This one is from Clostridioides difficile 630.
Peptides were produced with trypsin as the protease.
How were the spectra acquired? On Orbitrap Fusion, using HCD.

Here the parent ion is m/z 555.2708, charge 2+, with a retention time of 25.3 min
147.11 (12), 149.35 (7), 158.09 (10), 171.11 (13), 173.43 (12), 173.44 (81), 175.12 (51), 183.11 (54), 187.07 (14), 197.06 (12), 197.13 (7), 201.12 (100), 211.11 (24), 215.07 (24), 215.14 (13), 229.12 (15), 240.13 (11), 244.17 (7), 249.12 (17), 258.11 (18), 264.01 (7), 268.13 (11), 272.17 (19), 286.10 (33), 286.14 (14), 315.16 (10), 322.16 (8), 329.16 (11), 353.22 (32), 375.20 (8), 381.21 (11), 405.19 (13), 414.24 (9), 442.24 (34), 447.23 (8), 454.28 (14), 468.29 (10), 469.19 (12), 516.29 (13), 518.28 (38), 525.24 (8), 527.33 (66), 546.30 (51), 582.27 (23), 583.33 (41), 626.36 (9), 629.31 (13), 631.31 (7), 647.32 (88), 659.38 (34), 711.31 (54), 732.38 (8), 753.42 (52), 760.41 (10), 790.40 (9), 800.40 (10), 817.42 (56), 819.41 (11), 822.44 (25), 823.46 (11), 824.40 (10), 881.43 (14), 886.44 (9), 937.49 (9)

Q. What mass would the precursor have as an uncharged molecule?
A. Computed: 1108.527 Da. Method: (m/z − 1.00728) × 2.

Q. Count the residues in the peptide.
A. Number of residues: 9.

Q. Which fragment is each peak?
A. 175.12 = y(1) +R, 322.16 = y(2) +M[+15.9949], 469.19 = y(3) +M[+15.9949], 582.27 = y(4) +L, 711.31 = y(5) +E, 824.40 = y(6) +I, 881.43 = y(7) +G, 229.12 = b(2) +EV, 286.14 = b(3) +G, 158.09 = y(1)-17, 405.19 = y(3)-64, 518.28 = y(4)-64, 647.32 = y(5)-64, 817.42 = y(7)-64, 211.11 = b(2)-18, 268.13 = b(3)-18, 381.21 = b(4)-18, 201.12 = a(2)

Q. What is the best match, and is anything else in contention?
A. EVGIELM[+15.9949]M[+15.9949]R
Confidence: 99%

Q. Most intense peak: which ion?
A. m/z 201.12 is assigned as a(2), that is, the first 2 residues (EV), charge 1+, minus CO.

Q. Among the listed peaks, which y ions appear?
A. y1, y2, y3, y4, y5, y6 and y7.

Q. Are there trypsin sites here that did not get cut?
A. The peptide contains none.

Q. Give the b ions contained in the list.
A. b2 and b3.